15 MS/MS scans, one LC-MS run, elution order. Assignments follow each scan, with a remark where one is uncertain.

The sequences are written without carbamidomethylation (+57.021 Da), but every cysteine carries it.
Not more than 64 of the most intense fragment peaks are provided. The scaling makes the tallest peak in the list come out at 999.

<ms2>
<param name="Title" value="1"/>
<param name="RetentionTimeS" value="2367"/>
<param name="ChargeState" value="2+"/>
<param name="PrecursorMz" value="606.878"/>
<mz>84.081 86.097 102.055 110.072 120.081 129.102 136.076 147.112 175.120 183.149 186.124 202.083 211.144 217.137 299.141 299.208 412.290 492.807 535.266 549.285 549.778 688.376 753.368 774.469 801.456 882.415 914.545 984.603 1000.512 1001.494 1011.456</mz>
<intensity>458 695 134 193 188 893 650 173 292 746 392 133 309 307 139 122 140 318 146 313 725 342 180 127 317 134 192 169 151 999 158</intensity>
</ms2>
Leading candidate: GKLLIGTVFHK, fairly high, 95%
Assigned peaks: 147.11 y1 +K; 688.38 y6; 801.46 y7 +I; 914.55 y8 +L; 186.12 b2 +GK; 299.21 b3 +L; 412.29 b4 +L; 129.10 y1-H2O; 84.08 imm. K-NH3; 86.10 imm. L/I; 110.07 imm. H; 120.08 imm. F

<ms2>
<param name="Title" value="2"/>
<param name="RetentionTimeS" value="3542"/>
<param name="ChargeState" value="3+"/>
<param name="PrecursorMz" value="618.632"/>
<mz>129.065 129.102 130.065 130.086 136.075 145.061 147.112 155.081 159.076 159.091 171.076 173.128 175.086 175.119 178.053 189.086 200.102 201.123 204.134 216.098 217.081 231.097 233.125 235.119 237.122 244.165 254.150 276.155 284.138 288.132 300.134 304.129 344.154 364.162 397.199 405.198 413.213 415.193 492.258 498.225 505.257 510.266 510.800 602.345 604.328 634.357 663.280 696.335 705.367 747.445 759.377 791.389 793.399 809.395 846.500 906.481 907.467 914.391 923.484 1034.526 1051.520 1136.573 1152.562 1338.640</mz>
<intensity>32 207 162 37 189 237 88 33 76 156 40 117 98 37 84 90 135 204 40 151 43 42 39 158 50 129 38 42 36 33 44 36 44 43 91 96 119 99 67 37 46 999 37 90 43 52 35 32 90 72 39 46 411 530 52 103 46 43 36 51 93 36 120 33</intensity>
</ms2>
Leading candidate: SGAQATWTELPW[Oxidation]PHEK, low, 40%; else SGAQATWTELP[Oxidation]WPHEK, very low, 20%; else SGAQATW[Oxidation]TELPWPHEK, very low, 15%; else another sequence or form, very low, 25%
Assigned peaks (best match): 147.11 y1 +K; 276.16 y2 +E; 413.21 y3 +H; 510.27 y4 +P; 809.40 y6 +PW[Oxidation]; 405.20 y6^2; 1051.52 y8 +EL; 1152.56 y9 +T; 1338.64 y10 +W; 145.06 b2 +SG; 216.10 b3 +A; 344.15 b4 +Q; 415.19 b5 +A; 129.10 y1-H2O; 130.09 y1-NH3; 492.26 y4-H2O; 791.39 y6-H2O; 498.23 b6-H2O; 914.39 b9-H2O; 129.07 internal GA; 200.10 internal AQ; 231.10 internal TE; 235.12 internal PH; 288.13 internal TW; 300.13 internal PW[Oxidation]; 364.16 internal PHE; 159.09 imm. W

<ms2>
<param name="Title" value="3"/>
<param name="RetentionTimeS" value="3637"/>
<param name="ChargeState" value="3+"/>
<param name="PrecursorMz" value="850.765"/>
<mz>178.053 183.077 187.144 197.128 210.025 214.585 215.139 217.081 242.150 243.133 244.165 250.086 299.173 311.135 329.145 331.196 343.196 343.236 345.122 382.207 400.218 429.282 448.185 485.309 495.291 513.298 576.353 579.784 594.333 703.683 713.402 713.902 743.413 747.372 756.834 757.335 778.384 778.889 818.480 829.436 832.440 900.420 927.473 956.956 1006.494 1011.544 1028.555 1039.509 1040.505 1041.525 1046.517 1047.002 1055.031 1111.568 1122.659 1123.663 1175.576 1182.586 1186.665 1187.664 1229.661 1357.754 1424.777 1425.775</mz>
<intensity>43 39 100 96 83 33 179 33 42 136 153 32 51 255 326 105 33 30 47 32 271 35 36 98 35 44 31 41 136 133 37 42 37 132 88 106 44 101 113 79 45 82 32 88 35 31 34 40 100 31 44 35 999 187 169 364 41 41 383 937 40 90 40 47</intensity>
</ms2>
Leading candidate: EAQLPVIENKVCN[Deamidated]RYEFLNGR, very low, 35%; else EAQLPVIEN[Deamidated]KVCNRYEFLNGR, very low, 35%; else EAQLPVIENKVCNRYEFLN[Deamidated]GR, very low, 15%; else another sequence or form, very low, 15%
Assigned peaks (best match): 778.89 y12^2; 900.42 y14^2 +EN; 956.96 y15^2 +I; 1006.49 y16^2 +V; 1055.03 y17^2 +P; 1111.57 y18^2 +L; 329.15 b3 +EAQ; 1046.52 b17^2; 183.08 b2-H2O; 311.14 b3-H2O

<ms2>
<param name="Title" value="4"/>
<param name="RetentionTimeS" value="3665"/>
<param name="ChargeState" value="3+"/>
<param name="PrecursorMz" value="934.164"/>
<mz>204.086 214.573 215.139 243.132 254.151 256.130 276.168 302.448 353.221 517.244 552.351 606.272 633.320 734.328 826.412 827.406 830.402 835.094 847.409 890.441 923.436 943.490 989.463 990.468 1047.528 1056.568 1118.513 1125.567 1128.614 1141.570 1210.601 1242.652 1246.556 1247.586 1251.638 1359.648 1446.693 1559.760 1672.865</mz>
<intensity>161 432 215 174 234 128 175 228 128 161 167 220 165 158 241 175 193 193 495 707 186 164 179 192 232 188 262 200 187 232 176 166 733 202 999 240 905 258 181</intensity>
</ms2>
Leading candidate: GLKPGVVYEGQLISIQQYGHQ[Deamidated]EVTR, fairly high, 85%; else another sequence or form, very low, 15%
Assigned peaks: 276.17 y2 +TR; 633.32 y5 +Q[Deamidated]EV; 827.41 y7 +GH; 990.47 y8 +Y; 1118.51 y9 +Q; 1359.65 y11 +IQ; 1446.69 y12 +S; 1559.76 y13 +I; 1672.87 y14 +L; 1251.64 y22^2; 552.35 b6; 1128.61 b11; 1242.65 y22-H2O^2; 254.15 internal PGV; 353.22 internal PGVV

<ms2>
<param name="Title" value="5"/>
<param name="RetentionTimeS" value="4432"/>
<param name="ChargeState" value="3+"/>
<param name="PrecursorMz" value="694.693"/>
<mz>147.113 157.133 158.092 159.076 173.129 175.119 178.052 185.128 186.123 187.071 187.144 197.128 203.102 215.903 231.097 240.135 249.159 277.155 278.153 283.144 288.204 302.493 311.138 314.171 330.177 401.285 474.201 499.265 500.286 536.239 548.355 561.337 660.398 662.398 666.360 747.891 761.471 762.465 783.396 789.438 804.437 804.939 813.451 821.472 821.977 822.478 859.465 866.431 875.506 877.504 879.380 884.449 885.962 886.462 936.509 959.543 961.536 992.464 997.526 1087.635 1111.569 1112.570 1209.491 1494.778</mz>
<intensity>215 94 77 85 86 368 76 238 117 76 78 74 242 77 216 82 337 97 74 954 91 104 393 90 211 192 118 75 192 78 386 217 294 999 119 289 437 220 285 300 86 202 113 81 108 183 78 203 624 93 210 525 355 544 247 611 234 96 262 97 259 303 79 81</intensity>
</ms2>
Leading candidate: FYYIYN[Deamidated]EKGLEVTITAR picked at isotope +1, fairly high, 90%
Assigned peaks: 175.12 y1 +R; 561.34 y5; 660.40 y6 +V; 789.44 y7 +E; 959.54 y9 +GL; 1087.64 y10 +K; 666.36 y12^2 +N[Deamidated]E; 1494.78 y13 +Y; 747.89 y13^2; 804.44 y14^2 +I; 885.96 y15^2 +Y; 311.14 b2 +FY; 474.20 b3 +Y; 158.09 y1-NH3; 330.18 y3-NH3; 283.14 a2; 804.94 y14^2 13C; 886.46 y15^2 13C

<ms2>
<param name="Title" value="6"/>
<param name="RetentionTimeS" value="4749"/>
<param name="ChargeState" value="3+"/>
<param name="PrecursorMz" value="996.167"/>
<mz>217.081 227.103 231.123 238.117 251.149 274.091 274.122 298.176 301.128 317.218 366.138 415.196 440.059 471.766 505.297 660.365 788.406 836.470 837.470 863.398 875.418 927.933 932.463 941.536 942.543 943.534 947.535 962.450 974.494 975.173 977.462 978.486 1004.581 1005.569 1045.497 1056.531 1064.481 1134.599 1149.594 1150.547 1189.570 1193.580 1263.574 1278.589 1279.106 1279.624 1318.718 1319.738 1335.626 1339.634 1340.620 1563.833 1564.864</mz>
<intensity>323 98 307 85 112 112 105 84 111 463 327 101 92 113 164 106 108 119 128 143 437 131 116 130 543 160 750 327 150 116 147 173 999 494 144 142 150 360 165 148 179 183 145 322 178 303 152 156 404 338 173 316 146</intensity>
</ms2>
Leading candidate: KHYLM[Oxidation]WGLSSDFWGEKPN[Deamidated]LSYIIGK, very low, 35%; else KHYLMW[Oxidation]GLSSDFWGEKPN[Deamidated]LSYIIGK, very low, 15%; else another sequence or form, low, 50%
Assigned peaks (best match): 317.22 y3 +IGK; 1005.57 y9; 1319.74 y12 +GEK; 660.37 y12^2; 1056.53 y19^2; 1149.59 y20^2 +W; 1279.62 y22^2 +LM[Oxidation]; 875.42 b6; 932.46 b7 +G; 1279.11 b21^2; 1335.63 b22^2 +I

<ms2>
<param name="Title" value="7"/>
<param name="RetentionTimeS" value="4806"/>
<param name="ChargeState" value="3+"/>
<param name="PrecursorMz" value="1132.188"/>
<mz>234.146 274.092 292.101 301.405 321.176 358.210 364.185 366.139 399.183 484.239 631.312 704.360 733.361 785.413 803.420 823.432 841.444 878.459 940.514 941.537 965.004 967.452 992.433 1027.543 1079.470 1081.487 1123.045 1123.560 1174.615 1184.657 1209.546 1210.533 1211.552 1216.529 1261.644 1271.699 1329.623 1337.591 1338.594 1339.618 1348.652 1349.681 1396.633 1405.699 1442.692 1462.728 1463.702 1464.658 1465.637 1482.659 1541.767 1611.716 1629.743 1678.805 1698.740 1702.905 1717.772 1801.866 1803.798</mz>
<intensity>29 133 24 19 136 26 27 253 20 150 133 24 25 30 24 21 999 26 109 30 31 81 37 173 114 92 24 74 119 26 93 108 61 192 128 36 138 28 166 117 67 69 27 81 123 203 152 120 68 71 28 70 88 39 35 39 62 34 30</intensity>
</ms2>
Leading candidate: DLTSLGHNENQ[Deamidated]QGSFSSQGGSSFSVPIFYSSK picked at isotope +1, medium, 75%; else DLTSLGHNENQ[Deamidated]QGSFSSQ[Deamidated]GGSSFSVPIFYSSK, very low, 5%; else DLTSLGHNENQQ[Deamidated]GSFSSQ[Deamidated]GGSSFSVPIFYSSK, very low, 5%
Assigned peaks (best match): 234.15 y2 +SK; 321.18 y3 +S; 484.24 y4 +Y; 631.31 y5 +F; 841.44 y7 +PI; 940.51 y8 +V; 1027.54 y9 +S; 1174.62 y10 +F; 1261.64 y11 +S; 1405.70 y13 +GS; 1462.73 y14 +G; 967.45 b9; 1081.49 b10 +N; 1210.53 b11 +Q[Deamidated]; 1338.59 b12 +Q; 1482.66 b14 +GS; 1803.80 b17 +FSS; 364.19 y6-NH3^2; 823.43 y7-H2O; 399.18 b4-H2O; 1464.66 b14-H2O; 1465.64 b14-NH3; 1611.72 b15-H2O; 1698.74 b16-H2O; 358.21 internal PIF

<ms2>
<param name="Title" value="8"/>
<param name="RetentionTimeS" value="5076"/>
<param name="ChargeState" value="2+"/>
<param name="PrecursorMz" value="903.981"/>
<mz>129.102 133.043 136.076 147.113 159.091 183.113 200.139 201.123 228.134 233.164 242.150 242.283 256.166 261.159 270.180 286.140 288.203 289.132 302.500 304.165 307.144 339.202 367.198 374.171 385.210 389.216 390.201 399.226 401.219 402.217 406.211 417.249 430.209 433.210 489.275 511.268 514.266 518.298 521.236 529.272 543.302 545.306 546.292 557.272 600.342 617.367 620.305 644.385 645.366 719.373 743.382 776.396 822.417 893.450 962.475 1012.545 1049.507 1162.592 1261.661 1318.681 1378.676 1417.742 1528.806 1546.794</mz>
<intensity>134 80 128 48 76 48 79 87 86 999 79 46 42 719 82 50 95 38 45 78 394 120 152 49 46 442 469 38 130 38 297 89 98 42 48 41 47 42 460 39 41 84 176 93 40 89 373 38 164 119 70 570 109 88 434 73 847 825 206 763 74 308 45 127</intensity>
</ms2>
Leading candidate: FIQ[Deamidated]VGVISWGVVDVCK, high, 99%
Assigned peaks: 147.11 y1 +K; 307.14 y2 +C; 406.21 y3 +V; 521.24 y4 +D; 620.31 y5 +V; 719.37 y6 +V; 776.40 y7 +G; 962.48 y8 +W; 1049.51 y9 +S; 1162.59 y10 +I; 1261.66 y11 +V; 1318.68 y12 +G; 1417.74 y13 +V; 1546.79 y14 +Q[Deamidated]; 261.16 b2 +FI; 390.20 b3 +Q[Deamidated]; 489.28 b4 +V; 546.29 b5 +G; 645.37 b6 +V; 129.10 y1-H2O; 289.13 y2-H2O; 233.16 a2; 518.30 a5; 617.37 a6; 183.11 internal IS-H2O; 201.12 internal IS; 256.17 internal VGV; 270.18 internal GVI; 286.14 internal Q[Deamidated]VG; 385.21 internal Q[Deamidated]VGV; 399.23 internal IQ[Deamidated]VG; 430.21 internal SWGV; 133.04 imm. C(cam); 159.09 imm. W

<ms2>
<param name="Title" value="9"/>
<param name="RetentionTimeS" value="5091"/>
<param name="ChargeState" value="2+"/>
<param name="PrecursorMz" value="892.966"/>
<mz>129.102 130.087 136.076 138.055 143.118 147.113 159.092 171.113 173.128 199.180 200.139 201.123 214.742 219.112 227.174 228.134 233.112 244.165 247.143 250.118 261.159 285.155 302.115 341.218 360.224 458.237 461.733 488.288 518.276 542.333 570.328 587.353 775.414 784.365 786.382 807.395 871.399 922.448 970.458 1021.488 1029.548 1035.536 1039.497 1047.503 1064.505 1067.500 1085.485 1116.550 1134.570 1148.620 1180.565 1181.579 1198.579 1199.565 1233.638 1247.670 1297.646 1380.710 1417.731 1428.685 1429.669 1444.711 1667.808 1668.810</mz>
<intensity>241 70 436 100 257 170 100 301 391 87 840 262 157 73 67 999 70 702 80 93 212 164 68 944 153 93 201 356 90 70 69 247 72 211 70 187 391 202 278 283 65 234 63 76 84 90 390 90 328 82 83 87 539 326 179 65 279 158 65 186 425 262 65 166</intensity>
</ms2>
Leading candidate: NILFVIDVSGSM[Oxidation]W[Trp->Kynurenin]GVK, fairly high, 85%; else another sequence or form, very low, 15%
Assigned peaks: 147.11 y1 +K; 784.37 y7; 871.40 y8 +S; 970.46 y9 +V; 1085.49 y10 +D; 1198.58 y11 +I; 1297.65 y12 +V; 1444.71 y13 +F; 228.13 b2 +NI; 341.22 b3 +L; 488.29 b4 +F; 587.35 b5 +V; 129.10 y1-H2O; 130.09 y1-NH3; 807.40 y8-CH4SO; 1021.49 y10-CH4SO; 1134.57 y11-CH4SO; 1180.57 y11-H2O; 1233.64 y12-CH4SO; 1380.71 y13-CH4SO; 570.33 b5-NH3; 200.14 a2; 199.18 internal IL-CO; 227.17 internal IL; 247.14 internal FV; 261.16 internal LF; 159.09 imm. W; 1181.58 y11-H2O 13C

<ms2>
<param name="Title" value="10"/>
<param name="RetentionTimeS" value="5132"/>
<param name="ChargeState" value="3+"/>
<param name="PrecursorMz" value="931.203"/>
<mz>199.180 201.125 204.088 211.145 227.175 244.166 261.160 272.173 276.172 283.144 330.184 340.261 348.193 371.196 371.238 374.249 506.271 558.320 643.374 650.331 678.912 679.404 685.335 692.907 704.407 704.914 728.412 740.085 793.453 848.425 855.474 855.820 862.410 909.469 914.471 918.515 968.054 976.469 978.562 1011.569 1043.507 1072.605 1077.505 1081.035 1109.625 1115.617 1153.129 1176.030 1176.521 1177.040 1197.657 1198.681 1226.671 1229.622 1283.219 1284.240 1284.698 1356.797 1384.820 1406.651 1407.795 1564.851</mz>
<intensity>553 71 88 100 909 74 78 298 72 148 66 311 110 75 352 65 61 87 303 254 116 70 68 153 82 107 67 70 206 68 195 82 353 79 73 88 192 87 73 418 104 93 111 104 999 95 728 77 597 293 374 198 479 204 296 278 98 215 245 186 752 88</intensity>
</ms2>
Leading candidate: none found

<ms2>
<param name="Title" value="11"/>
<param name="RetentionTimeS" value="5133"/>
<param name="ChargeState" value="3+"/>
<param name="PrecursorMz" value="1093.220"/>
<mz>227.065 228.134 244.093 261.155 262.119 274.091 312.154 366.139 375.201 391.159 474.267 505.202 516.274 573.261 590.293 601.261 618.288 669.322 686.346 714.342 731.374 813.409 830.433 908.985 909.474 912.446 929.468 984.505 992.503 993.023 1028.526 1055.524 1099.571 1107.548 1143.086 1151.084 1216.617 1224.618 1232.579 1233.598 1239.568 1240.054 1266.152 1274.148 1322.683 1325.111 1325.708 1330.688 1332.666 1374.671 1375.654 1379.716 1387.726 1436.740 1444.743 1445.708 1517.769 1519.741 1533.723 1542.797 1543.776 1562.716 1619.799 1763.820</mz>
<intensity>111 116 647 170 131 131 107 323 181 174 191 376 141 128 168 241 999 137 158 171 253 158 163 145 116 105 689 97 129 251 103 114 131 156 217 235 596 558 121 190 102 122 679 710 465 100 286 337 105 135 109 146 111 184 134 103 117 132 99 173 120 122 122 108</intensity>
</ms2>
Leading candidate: DQFNLIVFSTEATQW[Oxidation]RPSLVPASAENVNK, medium, 65%; else another sequence or form, very low, 35%
Assigned peaks: 261.16 y2 +NK; 474.27 y4 +NV; 929.47 y9; 1028.53 y10 +V; 1325.71 y13 +PSL; 992.50 y18^2; 1107.55 y20^2 +TE; 1151.08 y21^2 +S; 1224.62 y22^2 +F; 1274.15 y23^2 +V; 1330.69 y24^2 +I; 1517.77 y27^2 +FNL; 244.09 b2 +DQ; 391.16 b3 +F; 505.20 b4 +N; 618.29 b5 +L; 731.37 b6 +I; 830.43 b7 +V; 912.45 y9-NH3; 227.07 b2-NH3; 601.26 b5-NH3; 714.34 b6-NH3; 813.41 b7-NH3; 590.29 a5; 228.13 internal NL; 262.12 internal FN; 375.20 internal FNL

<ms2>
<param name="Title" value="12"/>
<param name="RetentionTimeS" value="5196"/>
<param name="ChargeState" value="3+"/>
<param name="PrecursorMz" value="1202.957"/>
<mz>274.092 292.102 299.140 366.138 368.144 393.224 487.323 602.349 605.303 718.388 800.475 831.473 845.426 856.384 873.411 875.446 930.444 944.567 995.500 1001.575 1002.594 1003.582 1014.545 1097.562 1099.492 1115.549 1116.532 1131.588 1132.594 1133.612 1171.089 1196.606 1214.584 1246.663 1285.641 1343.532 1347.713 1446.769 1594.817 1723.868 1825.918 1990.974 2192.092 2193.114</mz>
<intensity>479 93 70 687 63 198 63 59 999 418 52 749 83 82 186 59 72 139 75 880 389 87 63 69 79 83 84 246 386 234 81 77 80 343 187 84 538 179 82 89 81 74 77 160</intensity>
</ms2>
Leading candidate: LEVAN[Deamidated]M[Oxidation]QAELVAKPSVSVEFVTNMGIIIPDFAR picked at isotope +1, medium, 80%; else another sequence or form, very low, 20%
Assigned peaks: 393.22 y3 +FAR; 605.30 y5 +PD; 718.39 y6 +I; 831.47 y7 +I; 944.57 y8 +I; 1001.58 y9 +G; 1246.66 y11 +NM; 1347.71 y12 +T; 1446.77 y13 +V; 1116.53 b10; 856.38 b8-H2O; 1099.49 b10-NH3; 1196.61 parent-H2O^3

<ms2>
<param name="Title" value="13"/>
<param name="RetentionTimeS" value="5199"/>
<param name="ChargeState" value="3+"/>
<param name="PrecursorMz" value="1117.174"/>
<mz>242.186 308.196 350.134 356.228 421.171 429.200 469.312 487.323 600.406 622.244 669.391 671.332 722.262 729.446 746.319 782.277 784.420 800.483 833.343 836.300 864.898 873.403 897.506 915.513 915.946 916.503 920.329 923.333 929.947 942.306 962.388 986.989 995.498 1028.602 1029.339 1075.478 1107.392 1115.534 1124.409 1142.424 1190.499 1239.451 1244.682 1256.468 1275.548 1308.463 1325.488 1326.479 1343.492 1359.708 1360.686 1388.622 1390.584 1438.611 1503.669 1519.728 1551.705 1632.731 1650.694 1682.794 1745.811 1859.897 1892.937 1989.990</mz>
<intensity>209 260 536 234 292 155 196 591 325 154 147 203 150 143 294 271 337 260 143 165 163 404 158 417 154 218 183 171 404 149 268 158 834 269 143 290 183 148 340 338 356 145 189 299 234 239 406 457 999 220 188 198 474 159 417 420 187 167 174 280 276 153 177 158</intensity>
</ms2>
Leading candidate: NM[Oxidation]ESPLCN[Deamidated]EALVDQLWKLMNSGTSHDWR picked at isotope +1, very low, 20%; else N[Deamidated]M[Oxidation]ESPLCNEALVDQLWKLMNSGTSHDWR picked at isotope +1, very low, 5%; else NM[Oxidation]ESPLCNEALVDQLWKLMNSGTSHDWR picked at isotope +2, very low, 5%; else another sequence or form, medium, 70%
Assigned peaks (best match): 1190.50 y10; 929.95 y15^2

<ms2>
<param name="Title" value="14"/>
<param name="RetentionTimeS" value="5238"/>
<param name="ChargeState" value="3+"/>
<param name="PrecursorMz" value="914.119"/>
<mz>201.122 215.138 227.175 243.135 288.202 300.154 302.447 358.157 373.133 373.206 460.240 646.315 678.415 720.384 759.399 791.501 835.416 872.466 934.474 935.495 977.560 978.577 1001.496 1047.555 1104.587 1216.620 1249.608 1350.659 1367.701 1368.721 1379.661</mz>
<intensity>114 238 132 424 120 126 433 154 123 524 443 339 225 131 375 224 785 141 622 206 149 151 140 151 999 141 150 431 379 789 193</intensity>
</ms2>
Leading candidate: IEDGFSLKEQ[Deamidated]LQDMGLVDLFSPEK picked at isotope +1, low, 45%; else IEDGFSLKEQLQ[Deamidated]DMGLVDLFSPEK picked at isotope +1, low, 40%; else another sequence or form, very low, 15%
Assigned peaks (best match): 373.21 y3 +PEK; 460.24 y4 +S; 720.38 y6 +LF; 835.42 y7 +D; 934.47 y8 +V; 1047.56 y9 +L; 1104.59 y10 +G; 1350.66 y12 +DM; 243.14 b2 +IE; 358.16 b3 +D; 872.47 b8-H2O; 1001.50 b9-H2O; 215.14 a2; 201.12 internal SL

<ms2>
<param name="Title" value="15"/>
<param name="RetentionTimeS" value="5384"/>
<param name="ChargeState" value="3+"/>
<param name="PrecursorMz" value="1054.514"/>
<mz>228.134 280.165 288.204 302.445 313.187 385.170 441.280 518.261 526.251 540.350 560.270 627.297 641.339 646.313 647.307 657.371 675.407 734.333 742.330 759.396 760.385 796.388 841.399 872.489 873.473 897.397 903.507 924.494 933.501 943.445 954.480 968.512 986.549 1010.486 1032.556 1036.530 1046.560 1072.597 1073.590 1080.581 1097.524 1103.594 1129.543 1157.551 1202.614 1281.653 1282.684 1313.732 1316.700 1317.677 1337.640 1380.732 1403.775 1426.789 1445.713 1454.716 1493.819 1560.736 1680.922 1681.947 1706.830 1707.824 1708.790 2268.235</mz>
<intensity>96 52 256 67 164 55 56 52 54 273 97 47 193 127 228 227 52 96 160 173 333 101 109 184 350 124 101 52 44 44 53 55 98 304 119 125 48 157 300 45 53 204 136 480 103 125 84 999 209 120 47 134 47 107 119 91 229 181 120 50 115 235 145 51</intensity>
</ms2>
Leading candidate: DVDKEFYLFPTVFDENESLLLEDN[Deamidated]IR, high, 98%
Assigned peaks: 288.20 y2 +IR; 518.26 y4 +DN[Deamidated]; 647.31 y5 +E; 760.39 y6 +L; 873.47 y7 +L; 986.55 y8 +L; 1073.59 y9 +S; 1202.61 y10 +E; 1445.71 y12 +EN; 1560.74 y13 +D; 1707.82 y14 +F; 954.48 y16^2 +TV; 734.33 b6; 897.40 b7 +Y; 1010.49 b8 +L; 1157.55 b9 +F; 1454.72 b12 +PTV; 1337.64 b11-H2O; 560.27 internal PTVFD

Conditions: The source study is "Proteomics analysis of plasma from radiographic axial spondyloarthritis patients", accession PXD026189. Sample origin: Homo sapiens. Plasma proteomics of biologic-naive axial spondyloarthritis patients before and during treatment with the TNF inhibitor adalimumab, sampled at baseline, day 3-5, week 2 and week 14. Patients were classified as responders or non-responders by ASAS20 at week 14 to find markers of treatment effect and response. Experimental condition: material: depleted plasma; treatment: adalimumab; clinical group: axial spondyloarthritis, non-responder. Protease: trypsin. Mass spectrometer: Q Exactive HF.